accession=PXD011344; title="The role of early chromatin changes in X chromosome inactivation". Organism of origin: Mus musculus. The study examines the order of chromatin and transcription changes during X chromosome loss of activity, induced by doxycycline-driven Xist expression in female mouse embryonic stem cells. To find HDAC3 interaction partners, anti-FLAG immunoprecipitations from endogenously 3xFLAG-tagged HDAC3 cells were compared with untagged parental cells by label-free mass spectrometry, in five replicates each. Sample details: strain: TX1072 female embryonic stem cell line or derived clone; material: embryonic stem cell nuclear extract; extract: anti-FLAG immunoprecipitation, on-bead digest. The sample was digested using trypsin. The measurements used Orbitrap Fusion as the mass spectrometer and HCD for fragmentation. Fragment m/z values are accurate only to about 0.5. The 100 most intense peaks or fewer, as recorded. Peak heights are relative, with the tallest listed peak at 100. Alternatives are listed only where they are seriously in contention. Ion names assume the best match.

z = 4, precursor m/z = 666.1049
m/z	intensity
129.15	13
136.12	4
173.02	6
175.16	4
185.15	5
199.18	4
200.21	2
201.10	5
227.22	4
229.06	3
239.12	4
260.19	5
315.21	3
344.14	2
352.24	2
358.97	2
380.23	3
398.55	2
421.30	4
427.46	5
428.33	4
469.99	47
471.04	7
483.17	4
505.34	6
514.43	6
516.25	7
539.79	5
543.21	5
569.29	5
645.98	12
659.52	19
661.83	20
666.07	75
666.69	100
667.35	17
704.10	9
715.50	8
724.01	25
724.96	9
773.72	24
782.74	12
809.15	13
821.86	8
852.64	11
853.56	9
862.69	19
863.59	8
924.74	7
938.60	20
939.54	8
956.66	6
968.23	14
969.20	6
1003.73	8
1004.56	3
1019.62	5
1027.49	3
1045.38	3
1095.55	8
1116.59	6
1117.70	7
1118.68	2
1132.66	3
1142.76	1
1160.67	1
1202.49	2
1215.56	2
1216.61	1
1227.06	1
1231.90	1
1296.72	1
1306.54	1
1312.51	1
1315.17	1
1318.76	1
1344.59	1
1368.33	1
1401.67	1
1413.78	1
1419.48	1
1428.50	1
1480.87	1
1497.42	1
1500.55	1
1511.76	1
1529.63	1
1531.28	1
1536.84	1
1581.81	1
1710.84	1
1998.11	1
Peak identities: y1 (175.16), y7^2 (421.30), y8 (938.60), y8^2 (469.99), y10 (1132.66), y12^2 (659.52), y13^2 (724.01), y13^3 (483.17), y14^2 (773.72), y14^3 (516.25), y15^2 (809.15), y15^3 (539.79), y16^2 (852.64), y18^2 (924.74), y19^2 (968.23), y19^3 (645.98), y20^2 (1003.73), y22^2 (1117.70), y24^3 (821.86), b3 (315.21), b5 (543.21), b11 (1045.38), b12 (1116.59), b13 (1215.56), b14 (1344.59), b15 (1401.67), b18^2 (862.69), b11-H2O (1027.49), b11-H2O^2 (514.43), precursor-H2O^4 (661.83), y8 iso1 (939.54), b13 iso1 (1216.61)
Candidates: {"KADIDLASGSSAVEGKGHPPTQILNR": 0.99}
Mods: none
Theoretical neutral mass: 2660.3882 Da
Error: +0.9 ppm
Cleavages seen: 17 of 25
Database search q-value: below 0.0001